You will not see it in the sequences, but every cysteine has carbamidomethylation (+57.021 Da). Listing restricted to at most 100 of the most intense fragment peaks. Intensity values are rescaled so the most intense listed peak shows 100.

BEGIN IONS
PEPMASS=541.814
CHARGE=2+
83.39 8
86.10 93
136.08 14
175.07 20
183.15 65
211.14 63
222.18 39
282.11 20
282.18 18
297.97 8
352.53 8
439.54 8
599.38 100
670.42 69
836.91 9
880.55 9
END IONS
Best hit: DSPLAPTIIR
Conf.: very likely, 90%
Mods: none
Elemental formula: C48H83N13O15
Share of listed intensity explained: 83%
Backbone bonds with an ion: 3 of 9
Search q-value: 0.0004
Protein match: Eburicol 14-alpha-demethylase (SMACR_05737, A0A8S8ZRW9)
Position in protein: 426-435
Neutral mass: 1081.613 Da
Order not shown by the fragments: D1-S2, P3-L4, P6-R10
Fragment matches: 86.10 (imm(L/I)), 175.07 (a2), 183.15 (int PL-CO), 211.14 (int PL), 282.11 (b3-H2O), 282.18 (int PLA), 599.38 (y5), 670.42 (y6), 880.55 (y8)

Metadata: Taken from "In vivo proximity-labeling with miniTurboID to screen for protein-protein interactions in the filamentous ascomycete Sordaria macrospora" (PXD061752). Sample species: Sordaria macrospora. Sample details: material: mycelium, biotin affinity-enriched proteins; medium: Biomalt maize medium. For digestion, trypsin was used. Spectrometer: Q Exactive HF. Where isotope peaks gave a fragment's charge, it was converted to its singly charged m/z.